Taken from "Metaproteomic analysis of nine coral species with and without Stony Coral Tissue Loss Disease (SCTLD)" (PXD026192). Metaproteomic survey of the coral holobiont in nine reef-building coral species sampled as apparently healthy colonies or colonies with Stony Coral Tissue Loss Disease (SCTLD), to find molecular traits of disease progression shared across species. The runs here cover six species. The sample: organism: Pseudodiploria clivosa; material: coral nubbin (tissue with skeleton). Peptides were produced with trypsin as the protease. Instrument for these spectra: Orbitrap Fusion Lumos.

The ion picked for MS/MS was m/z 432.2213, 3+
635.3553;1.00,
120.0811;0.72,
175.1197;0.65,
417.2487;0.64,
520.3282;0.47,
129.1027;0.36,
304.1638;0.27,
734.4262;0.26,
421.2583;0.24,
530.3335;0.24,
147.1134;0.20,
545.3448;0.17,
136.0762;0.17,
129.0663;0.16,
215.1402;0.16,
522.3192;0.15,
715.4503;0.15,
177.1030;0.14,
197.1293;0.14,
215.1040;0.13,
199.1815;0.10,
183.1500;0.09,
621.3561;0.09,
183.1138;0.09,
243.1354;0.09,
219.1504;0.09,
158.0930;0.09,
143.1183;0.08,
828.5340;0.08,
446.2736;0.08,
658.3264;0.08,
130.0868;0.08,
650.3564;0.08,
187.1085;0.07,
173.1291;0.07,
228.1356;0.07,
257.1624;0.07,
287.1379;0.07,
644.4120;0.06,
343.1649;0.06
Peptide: FKDMNELIER
ID confidence: very likely
Close rivals: nothing close
Modifications: none | Monoisotopic mass: 1293.6387 Da | Mass error: +2.6 ppm | Explained intensity: 33% | Bonds covered: 4 of 9 | Order not shown by the fragments: F1-E6
What each peak is:
635.3553;1.00 ?,
120.0811;0.72 Imm-F,
175.1197;0.65 y1+,
417.2487;0.64 y3+,
520.3282;0.47 ?,
129.1027;0.36 ?,
304.1638;0.27 y2+,
734.4262;0.26 ?,
421.2583;0.24 ?,
530.3335;0.24 y4+,
147.1134;0.20 ?,
545.3448;0.17 ?,
136.0762;0.17 ?,
129.0663;0.16 ?,
215.1402;0.16 ?,
522.3192;0.15 ?,
715.4503;0.15 ?,
177.1030;0.14 ?,
197.1293;0.14 ?,
215.1040;0.13 ?,
199.1815;0.10 ?,
183.1500;0.09 ?,
621.3561;0.09 ?,
183.1138;0.09 ?,
243.1354;0.09 ?,
219.1504;0.09 ?,
158.0930;0.09 y1-NH3+,
143.1183;0.08 ?,
828.5340;0.08 ?,
446.2736;0.08 ?,
658.3264;0.08 ?,
130.0868;0.08 ?,
650.3564;0.08 ?,
187.1085;0.07 ?,
173.1291;0.07 ?,
228.1356;0.07 ?,
257.1624;0.07 ?,
287.1379;0.07 y2-NH3+,
644.4120;0.06 ?,
343.1649;0.06 ?